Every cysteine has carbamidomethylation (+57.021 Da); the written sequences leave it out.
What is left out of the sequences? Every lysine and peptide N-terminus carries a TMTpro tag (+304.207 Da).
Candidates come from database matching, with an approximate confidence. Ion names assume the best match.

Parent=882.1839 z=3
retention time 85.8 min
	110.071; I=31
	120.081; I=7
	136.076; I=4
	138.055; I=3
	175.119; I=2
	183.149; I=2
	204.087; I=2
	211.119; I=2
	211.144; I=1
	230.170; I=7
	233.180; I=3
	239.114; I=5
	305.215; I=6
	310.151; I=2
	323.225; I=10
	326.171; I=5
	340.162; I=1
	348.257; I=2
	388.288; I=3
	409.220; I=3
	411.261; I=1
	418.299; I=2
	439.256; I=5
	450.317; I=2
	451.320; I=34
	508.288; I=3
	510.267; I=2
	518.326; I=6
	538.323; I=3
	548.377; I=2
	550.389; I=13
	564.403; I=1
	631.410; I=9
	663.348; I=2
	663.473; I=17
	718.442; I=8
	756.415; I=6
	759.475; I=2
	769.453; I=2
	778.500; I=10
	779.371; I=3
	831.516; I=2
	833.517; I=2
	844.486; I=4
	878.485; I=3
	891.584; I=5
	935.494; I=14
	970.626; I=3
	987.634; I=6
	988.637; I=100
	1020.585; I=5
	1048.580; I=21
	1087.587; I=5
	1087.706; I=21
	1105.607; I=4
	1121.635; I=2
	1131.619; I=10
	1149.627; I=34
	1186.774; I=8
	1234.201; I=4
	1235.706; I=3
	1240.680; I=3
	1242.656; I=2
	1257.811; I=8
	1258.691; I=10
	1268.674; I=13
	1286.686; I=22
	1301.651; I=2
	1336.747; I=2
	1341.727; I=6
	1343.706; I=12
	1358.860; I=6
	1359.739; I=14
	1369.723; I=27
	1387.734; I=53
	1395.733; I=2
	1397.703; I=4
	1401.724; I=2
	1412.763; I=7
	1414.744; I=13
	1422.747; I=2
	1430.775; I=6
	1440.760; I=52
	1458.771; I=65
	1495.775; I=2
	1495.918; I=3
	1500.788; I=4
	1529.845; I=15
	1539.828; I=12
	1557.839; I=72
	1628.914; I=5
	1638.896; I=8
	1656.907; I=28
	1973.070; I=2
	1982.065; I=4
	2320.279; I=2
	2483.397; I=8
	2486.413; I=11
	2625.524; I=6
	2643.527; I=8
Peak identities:
  451.32 y1 +K
  550.39 y2 +V
  663.47 y3 +L
  778.50 y4 +D
  891.58 y5 +L
  988.64 y6 +P
  1087.71 y7 +V
  1186.77 y8 +V
  1257.81 y9 +A
  1358.86 y10 +T
  1495.92 y11 +H
  518.33 b3 +GGV
  631.41 b4 +L
  718.44 b5 +S
  935.49 b7 +CG
  1048.58 b8 +L
  1149.63 b9 +T
  1286.69 b10 +H
  1387.73 b11 +T
  1458.77 b12 +A
  1557.84 b13 +V
  1656.91 b14 +V
  1982.07 b17 +PLD
  970.63 y6-H2O
  1131.62 b9-H2O
  1268.67 b10-H2O
  1369.72 b11-H2O
  1440.76 b12-H2O
  1539.83 b13-H2O
  1638.90 b14-H2O
  1020.59 a8
  1121.64 a9
  1258.69 a10
  1359.74 a11
  1430.78 a12
  1529.85 a13
  1628.91 a14
  183.15 internal-PL-CO
  211.12 internal-TH-CO
  211.14 internal-PL
  239.11 internal-TH
  310.15 internal-HTA
  326.17 internal-PLD
  340.16 internal-THT
  409.22 internal-GLTH
  439.26 internal-PLDL
  538.32 internal-PLDLV
  110.07 immonium H
  305.22 intact tag
Shortlist: {"GGVLSCGLTHTAVVPLDLVK": 0.99}
Modified residues: only the fixed ones
Elemental formula: C106[13C]14H204N26[15N]4O33S
Calculated mass: 2643.5279 Da
Matched intensity: 80%
Cleavages seen: 16 of 19
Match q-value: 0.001
Protein: Solute carrier family 25 member 3 (Slc25a3, P16036)
Location: 65-84
Observed mass: 2643.530 Da

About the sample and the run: Source organism: Rattus norvegicus. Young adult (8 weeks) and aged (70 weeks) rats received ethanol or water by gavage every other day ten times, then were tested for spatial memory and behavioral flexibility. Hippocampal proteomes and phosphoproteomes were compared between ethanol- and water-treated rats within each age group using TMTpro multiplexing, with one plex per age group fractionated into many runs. Sample conditions: material: hippocampus; time: young adult (8 weeks old at start); tmt mix: ethanol gavage and water gavage rats; fraction: 13. The proteins were cleaved with trypsin. The instrument in this experiment was Q Exactive HF.